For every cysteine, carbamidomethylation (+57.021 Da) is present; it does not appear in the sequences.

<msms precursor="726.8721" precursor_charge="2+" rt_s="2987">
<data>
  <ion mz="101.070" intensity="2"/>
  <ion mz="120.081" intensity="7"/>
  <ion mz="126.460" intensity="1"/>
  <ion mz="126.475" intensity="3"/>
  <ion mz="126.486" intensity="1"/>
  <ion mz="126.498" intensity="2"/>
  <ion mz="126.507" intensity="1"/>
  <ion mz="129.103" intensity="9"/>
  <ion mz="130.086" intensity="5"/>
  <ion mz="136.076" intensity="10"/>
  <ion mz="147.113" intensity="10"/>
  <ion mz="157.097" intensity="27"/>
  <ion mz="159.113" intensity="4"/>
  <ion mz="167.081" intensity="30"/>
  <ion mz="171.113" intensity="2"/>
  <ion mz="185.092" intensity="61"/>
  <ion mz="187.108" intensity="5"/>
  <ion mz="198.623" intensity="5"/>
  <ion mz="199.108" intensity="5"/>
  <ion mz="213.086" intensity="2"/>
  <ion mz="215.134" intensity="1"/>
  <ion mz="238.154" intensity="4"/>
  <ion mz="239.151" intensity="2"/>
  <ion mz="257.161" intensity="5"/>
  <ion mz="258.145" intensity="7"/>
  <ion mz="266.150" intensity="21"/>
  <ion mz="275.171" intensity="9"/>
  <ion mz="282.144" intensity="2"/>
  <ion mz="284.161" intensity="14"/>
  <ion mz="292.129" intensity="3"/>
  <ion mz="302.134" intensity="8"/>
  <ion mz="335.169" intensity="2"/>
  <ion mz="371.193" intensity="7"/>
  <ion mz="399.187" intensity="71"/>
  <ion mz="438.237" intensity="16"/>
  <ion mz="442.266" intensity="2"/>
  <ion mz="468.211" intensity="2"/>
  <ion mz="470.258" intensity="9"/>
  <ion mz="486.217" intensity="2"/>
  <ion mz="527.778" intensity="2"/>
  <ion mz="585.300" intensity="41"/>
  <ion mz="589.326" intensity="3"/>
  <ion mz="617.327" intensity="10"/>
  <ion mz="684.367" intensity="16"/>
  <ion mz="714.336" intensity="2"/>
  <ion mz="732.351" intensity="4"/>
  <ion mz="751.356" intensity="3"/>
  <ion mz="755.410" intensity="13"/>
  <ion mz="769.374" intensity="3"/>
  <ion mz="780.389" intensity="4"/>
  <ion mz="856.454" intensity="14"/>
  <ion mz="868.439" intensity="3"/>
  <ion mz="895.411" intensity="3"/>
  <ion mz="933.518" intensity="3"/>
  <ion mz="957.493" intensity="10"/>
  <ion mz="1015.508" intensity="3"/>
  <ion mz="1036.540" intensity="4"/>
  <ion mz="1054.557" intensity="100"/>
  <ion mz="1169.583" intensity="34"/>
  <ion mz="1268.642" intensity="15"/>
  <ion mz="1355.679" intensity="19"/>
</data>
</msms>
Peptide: PSVDPTTAVFYQK [99%]
Modified residues: none
Formula: C67H101N15O21
Monoisotopic mass: 1451.7296 Da
Precursor error: +0.0 ppm
Explained intensity: 93%
Backbone bonds with an ion: 12 of 12
Protein: APP protein (app, Q50JB7)
Position in protein: 3-15
Protein's organism: Sordaria macrospora
Identified fragments:
y1 147.113
y2 275.171
y3 438.237
y4 585.300
y5 684.367
y6 755.410
y7 856.454
y8 957.493
y9 1054.557
y9++ 527.778
y10 1169.583
y11 1268.642
y12 1355.679
b2 185.092
b3 284.161
b4 399.187
b8 769.374
b9 868.439
b10 1015.508
y1-H2O 129.103
y1-NH3 130.086
y2-H2O 257.161
y2-NH3 258.145
y9-H2O 1036.540
b2-H2O 167.081
b3-H2O 266.150
b8-H2O 751.356
a2 157.097
a4 371.193
SV-CO internal 159.113
AV internal 171.113
SV internal 187.108
PT internal 199.108
DP internal 213.086
YQ internal 292.129
SVD internal 302.134
PTTAV internal 470.258
PTTAVF internal 617.327
imm Q 101.070
imm F 120.081
imm Y 136.076

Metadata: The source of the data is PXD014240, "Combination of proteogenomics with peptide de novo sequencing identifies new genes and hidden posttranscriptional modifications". In terms of species, the sample is from Sordaria macrospora. Digestion enzyme: trypsin.